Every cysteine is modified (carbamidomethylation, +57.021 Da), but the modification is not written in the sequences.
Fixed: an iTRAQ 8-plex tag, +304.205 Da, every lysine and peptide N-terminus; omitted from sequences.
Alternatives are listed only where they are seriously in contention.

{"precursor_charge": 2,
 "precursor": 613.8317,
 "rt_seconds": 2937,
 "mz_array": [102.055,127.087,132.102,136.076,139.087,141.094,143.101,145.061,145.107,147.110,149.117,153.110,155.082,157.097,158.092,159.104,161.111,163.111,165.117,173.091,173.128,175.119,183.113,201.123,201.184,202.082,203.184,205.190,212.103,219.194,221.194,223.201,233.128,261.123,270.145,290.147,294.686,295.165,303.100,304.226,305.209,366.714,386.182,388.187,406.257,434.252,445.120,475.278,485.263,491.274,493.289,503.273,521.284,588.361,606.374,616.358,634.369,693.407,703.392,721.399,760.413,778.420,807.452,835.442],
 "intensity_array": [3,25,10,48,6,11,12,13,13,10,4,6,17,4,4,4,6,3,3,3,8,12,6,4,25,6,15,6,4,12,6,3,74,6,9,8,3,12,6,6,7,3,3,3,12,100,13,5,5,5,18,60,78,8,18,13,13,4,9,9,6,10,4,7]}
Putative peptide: ESLSGGPYL
Certainty: 99%
Modifications: only the fixed ones
Molecular formula: C48[13C]7H87N12[15N]O18
Mass error: -0.7 ppm
Explained intensity: 71%
Backbone bonds with an ion: 8 of 8
Precursor neutral mass: 1225.649 Da
Order not fixed by the main ion series: none
Annotation:
102.055  immonium E
127.087  internal GP-28
132.102  y1
136.076  immonium Y
145.061  internal SG
155.082  internal GP
173.128  internal SL-28
183.113  internal SL-18
201.123  internal SL
202.082  internal SGG
212.103  internal GGP
233.128  internal PY-28
261.123  internal PY
295.165  y2
305.209  intact tag
406.257  a1
434.252  b1
493.289  a2
503.273  b2-18
521.284  b2
606.374  a3
616.358  b3-18
634.369  b3
693.407  a4
703.392  b4-18
721.399  b4
760.413  b5-18
778.420  b5
807.452  a6
835.442  b6

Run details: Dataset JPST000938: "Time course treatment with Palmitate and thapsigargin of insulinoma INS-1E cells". Organism(s): Rattus rattus. The sample: material: INS-1E insulinoma cells; strain: INS-1E. Digestion was done with trypsin. MS/MS on LTQ Orbitrap Velos, fragmentation by HCD.